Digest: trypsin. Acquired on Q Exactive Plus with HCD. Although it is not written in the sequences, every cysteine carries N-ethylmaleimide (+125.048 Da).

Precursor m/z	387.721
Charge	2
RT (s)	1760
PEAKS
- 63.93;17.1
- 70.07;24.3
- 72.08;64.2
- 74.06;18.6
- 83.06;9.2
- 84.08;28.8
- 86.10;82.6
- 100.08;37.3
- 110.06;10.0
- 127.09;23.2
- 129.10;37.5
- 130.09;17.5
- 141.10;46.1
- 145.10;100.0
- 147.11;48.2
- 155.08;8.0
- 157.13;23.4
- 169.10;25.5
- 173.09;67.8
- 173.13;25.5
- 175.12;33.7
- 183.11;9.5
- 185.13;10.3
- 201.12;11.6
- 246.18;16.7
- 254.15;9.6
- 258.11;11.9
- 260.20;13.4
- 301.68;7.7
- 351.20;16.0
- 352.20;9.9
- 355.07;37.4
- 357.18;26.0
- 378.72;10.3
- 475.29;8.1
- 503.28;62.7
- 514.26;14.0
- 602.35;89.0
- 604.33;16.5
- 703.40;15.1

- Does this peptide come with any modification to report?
  No, none to report.

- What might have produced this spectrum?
  ATVDAAVK, near certain

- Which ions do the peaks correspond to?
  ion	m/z
V immonium	72.08
T immonium	74.06
K-NH3 immonium	84.08
y1-H2O	129.10
y1-NH3	130.09
a2	145.10
y1	147.11
b2-H2O	155.08
b2	173.09
int(TV-CO)	173.13
int(TV-H2O)	183.11
int(TV)	201.12
y2	246.18
b3-H2O	254.15
int(DAA)	258.11
y6²⁺	301.68
y7²⁺	352.20
int(VDAA)	357.18
p-H2O²⁺	378.72
y5	503.28
y6	602.35
y7	703.40